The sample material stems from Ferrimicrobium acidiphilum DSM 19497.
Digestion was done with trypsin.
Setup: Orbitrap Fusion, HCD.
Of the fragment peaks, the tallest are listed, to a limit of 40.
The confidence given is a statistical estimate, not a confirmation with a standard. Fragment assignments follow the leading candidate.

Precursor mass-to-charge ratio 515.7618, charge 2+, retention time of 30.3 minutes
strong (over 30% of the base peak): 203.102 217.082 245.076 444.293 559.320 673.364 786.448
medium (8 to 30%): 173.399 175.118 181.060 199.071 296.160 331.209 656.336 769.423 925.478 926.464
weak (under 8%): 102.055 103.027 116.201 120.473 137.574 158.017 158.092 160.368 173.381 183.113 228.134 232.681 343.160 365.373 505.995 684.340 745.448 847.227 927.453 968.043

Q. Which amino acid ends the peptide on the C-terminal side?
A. Arginine (R).

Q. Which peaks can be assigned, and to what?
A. 175.118 is y1 | 331.209 is y3 | 444.293 is y4 | 559.320 is y5 | 673.364 is y6 | 786.448 is y7 | 245.076 is b2 | 158.092 is y1-NH3 | 656.336 is y6-NH3 | 769.423 is y7-NH3 | 217.082 is a2 | 228.134 is internal LN | 343.160 is internal LND | 102.055 is imm E

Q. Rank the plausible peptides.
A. DELNDLGVR (firm, 99%)

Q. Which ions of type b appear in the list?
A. b2.

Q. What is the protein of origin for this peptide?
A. Isoprenyl transferase (FEAC_22620, A0A0D8FRS3), residues 91 to 99.

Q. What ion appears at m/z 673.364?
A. The ion observed at m/z 673.364 is y6. It represents the last 6 residues (NDLGVR), charge 1+.

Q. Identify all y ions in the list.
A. y1, y3, y4, y5, y6 and y7.